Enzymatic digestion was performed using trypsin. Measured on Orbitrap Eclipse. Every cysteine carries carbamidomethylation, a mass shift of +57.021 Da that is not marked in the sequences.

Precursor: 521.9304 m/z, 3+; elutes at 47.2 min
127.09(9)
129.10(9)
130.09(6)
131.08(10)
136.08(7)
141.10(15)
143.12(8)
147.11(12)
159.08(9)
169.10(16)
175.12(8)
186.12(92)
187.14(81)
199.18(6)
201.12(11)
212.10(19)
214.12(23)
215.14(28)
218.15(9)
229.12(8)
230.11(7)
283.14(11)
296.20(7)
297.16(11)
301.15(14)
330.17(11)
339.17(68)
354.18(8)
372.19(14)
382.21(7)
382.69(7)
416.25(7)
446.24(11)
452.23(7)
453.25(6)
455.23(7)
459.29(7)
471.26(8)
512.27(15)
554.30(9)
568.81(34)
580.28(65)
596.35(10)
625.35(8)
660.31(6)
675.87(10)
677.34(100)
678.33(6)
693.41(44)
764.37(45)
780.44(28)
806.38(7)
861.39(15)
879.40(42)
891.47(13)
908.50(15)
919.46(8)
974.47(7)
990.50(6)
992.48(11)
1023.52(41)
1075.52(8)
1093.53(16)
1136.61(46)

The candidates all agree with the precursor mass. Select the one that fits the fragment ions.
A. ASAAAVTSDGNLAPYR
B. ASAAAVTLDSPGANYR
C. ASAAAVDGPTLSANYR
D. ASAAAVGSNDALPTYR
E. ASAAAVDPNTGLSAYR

Option B: ASAAAVTLDSPGANYR. b and y ions that find a matching peak: 8 for A, 15 for B, 8 for C, 7 for D and 7 for E.

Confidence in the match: near certain
Peaks accounted for:
ion	m/z
a2	131.08
imm(Y)	136.08
b2	159.08
y1	175.12
int(TL-CO)	187.14
int(VT)	201.12
b3-H2O	212.10
int(TL)	215.14
int(LD)	229.12
b3	230.11
b4-H2O	283.14
b4	301.15
int(TLD)	330.17
y6^2	339.17
b5-H2O	354.18
b5	372.19
y7^2	382.69
y3	452.23
b6-H2O	453.25
b6	471.26
b7-H2O	554.30
y5	580.28
y6-NH3	660.31
y6	677.34
y7	764.37
y8-H2O	861.39
y8	879.40
y9-H2O	974.47
y9	992.48
y10-H2O	1075.52
y10	1093.53
Apparently also in the isolation window: NVTILDQSPHQLAK (3+), giving y1 147.11, b2 214.12, y2 218.15, y4 459.29, y5 596.35, y6 693.41, y7 780.44, y8 908.50, y9 1023.52, y10 1136.61